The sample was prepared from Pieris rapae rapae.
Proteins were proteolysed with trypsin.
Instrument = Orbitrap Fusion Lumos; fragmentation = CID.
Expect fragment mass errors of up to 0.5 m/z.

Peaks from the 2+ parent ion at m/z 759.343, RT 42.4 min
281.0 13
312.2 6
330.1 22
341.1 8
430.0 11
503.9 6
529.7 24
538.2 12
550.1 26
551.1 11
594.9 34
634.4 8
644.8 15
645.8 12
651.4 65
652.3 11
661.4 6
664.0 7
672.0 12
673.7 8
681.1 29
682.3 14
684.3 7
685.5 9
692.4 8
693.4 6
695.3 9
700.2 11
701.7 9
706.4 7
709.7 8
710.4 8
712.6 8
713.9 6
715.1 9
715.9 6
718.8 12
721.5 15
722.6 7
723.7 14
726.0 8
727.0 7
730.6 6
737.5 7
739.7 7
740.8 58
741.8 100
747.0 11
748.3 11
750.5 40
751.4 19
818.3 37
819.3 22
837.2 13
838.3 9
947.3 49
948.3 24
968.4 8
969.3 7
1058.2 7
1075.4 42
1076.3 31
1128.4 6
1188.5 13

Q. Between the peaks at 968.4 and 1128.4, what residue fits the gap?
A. Measured gap 160.0 versus residue mass 160.0: a match to cysteine (C) with carbamidomethylation.

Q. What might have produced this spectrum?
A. SELIQEHMC[+57.0215]NTR (99%)

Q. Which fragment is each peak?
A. 312.2: b3-H2O+; 330.1: b3+; 538.2: y8++; 550.1: y4+; 551.1: y4+ isotope; 594.9: y9++; 651.4: y10++; 681.1: y5+; 700.2: b6+; 750.5: prec-H2O++; 818.3: y6+; 819.3: y6+ isotope; 837.2: b7+; 838.3: b7+ isotope; 947.3: y7+; 948.3: y7+ isotope; 968.4: b8+; 1075.4: y8+; 1076.3: y8+ isotope; 1128.4: b9+; 1188.5: y9+

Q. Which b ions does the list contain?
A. b3, b6, b7, b8 and b9.

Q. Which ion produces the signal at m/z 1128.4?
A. Ion b9+ is the peak at m/z 1128.4: the first 9 residues (SELIQEHMC), charge 1+.

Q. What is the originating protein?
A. Uncharacterized protein (PIBRA_LOCUS10659, A0A9P0XGV9, Pieris brassicae), residues 391 to 402; number of other genes with the same peptide: 2.

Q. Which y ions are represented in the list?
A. y4, y5, y6, y7, y8, y9 and y10.